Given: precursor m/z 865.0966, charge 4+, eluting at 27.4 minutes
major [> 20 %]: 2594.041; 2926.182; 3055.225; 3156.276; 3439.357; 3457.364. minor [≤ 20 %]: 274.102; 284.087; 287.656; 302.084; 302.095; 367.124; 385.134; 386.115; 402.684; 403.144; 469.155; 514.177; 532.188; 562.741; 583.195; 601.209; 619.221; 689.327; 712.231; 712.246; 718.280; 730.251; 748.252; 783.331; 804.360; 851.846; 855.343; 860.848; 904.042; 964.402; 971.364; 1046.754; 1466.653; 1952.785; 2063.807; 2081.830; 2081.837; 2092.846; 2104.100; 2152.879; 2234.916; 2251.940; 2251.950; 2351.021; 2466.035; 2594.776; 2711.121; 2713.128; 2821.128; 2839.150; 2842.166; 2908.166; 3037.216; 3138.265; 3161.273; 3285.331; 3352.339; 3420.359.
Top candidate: DGETESEDEDVVAEGADEDRGEFGDDDEGGRR - 99%
Chemical formula: C134H201N41O67; Matched intensity: 75%; Bond coverage: 15 of 31; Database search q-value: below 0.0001; From protein: Ribonuclease E (rne, A0A0H3CAR6); Organism: Caulobacter vibrioides; Neutral mass: 3456.357 Da; Residues the ladder does not order: D1-G2, D8-E9, G15-D25, E28-R32
Peak annotations:
ion	m/z
y29	3156.276
y27	2926.182
y28	3055.225
prec	3457.364
y26	2839.150
y27-H2O	2908.166
b5-H2O	514.177
b5	532.188
b4	403.144
y20	2152.879
b3	302.095
y28-H2O	3037.216
prec-NH3^4+	860.848
y23	2466.035
y29-H2O	3138.265
y25^3+	904.042
b6	619.221
y18	1952.785
y22	2351.021
b4-H2O	385.134
y30	3285.331
b7-H2O	730.251
y21	2251.940
y5^2+	287.656
y26-H2O	2821.128
y7	804.360
y7^2+	402.684
y19	2081.837
y21-NH3	2234.916
a3	274.102
b6-H2O	601.209
b3-H2O	284.087
y6	689.327

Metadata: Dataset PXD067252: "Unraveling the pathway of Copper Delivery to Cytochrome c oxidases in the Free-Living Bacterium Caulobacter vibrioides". The sample derives from Caulobacter vibrioides NA1000. Experimental condition: strain: NA1000; material: whole cells. Proteins were proteolysed with trypsin. Spectra from timsTOF Pro.